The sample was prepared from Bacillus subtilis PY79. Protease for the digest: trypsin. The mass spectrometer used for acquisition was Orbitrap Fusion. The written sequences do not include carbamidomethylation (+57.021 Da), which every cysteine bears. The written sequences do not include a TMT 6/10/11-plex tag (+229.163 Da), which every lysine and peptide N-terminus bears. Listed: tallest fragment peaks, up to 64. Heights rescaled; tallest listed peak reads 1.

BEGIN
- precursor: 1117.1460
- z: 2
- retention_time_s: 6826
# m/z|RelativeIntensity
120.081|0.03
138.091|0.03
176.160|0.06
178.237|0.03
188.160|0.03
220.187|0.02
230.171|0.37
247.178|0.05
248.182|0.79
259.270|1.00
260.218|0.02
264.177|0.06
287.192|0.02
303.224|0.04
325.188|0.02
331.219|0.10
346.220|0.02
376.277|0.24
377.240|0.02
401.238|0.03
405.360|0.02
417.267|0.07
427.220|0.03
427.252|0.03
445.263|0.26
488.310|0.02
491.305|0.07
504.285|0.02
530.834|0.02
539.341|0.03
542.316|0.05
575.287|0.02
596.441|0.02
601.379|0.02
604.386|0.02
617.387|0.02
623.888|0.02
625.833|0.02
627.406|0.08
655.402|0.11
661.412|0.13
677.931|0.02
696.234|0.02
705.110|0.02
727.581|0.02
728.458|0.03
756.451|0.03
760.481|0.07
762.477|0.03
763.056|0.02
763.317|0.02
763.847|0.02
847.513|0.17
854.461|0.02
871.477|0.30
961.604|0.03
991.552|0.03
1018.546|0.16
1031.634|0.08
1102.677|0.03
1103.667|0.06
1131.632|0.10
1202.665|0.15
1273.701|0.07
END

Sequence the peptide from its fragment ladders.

Given a precursor m/z of 1117.1460 and a charge of 2+, the neutral mass equals 2232.277 Da.

y ladder as read from the C-terminus, with water plus a proton (19.018) as the base:
y1 376.277: +357.259 = K(+229.16)
y2 491.305: +115.028 = D
y3 604.386: +113.081 = L/I
y4 661.412: +57.026 = G
y5 760.481: +99.069 = V
y6 847.513: +87.032 = S
y8 1031.634: +184.121 = a gap that may be A + L/I (this step gives no order)
y9 1102.677: +71.043 = A
End of the y ladder to MH+: 1130.61 = an unassigned stretch

For the b series, read from the N-terminus and start from a proton (1.007):
b1 331.219: +330.212 = T with the terminal +229.16
b2 445.263: +114.044 = N
b3 542.316: +97.053 = P
b4 655.402: +113.086 = L/I
b5 756.451: +101.049 = T
b6 871.477: +115.026 = D
b7 1018.546: +147.069 = F
b8 1131.632: +113.086 = L/I
b9 1202.665: +71.033 = A
b10 1273.701: +71.036 = A

b 1273.701 plus y 847.513 differs from the neutral mass plus two protons by 113.08 = L/I

The spectrum matches TNPITDFLAAISVGIDK, whose calculated mass is 2232.277 Da. Telling L from I takes more than these masses.

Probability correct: 99%
Explained peaks:
ion	m/z
y(1)	376.277
y(2)	491.305
y(3)	604.386
y(4)	661.412
y(5)	760.481
y(6)	847.513
y(8)	1031.634
y(9)	1102.677
b(1)	331.219
b(2)	445.263
b(3)	542.316
b(4)	655.402
b(5)	756.451
b(6)	871.477
b(7)	1018.546
b(8)	1131.632
b(9)	1202.665
b(10)	1273.701
b(2)-18	427.252
a(1)	303.224
a(2)	417.267
a(4)	627.406
a(5)	728.458
internal NPI	325.188
internal PITD	427.220
F immonium	120.081
intact tag	230.171